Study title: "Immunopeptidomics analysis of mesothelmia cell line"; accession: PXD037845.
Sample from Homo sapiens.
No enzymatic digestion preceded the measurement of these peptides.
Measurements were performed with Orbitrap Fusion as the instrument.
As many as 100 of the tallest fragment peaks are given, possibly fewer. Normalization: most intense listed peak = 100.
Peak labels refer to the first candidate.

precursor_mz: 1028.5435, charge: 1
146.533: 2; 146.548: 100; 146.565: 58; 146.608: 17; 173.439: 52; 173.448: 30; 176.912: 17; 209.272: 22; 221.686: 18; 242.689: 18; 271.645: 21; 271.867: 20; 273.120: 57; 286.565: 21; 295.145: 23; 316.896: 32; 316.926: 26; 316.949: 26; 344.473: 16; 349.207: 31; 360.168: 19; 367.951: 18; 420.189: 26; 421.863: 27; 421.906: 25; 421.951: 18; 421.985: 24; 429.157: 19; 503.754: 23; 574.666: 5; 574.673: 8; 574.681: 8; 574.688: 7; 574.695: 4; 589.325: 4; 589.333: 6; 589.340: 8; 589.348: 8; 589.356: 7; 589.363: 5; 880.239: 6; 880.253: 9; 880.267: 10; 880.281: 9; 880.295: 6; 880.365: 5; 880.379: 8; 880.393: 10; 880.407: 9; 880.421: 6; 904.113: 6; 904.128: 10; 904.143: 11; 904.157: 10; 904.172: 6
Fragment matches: y3 +TTK = 349.207 | b3 +GSQ = 273.120 | b4 +F = 420.189
Proposed peptides:
- GSQFFITTK (probable, 90%)
Modifications: none
Molecular formula: C48H73N11O14
Monoisotopic mass: 1027.5338 Da
Error: +2.3 ppm
Share of listed intensity explained: 12%
Cleavages seen: 3 of 8
Order not fixed by the main ion series: G1-Q3, F5-I6, T7-K9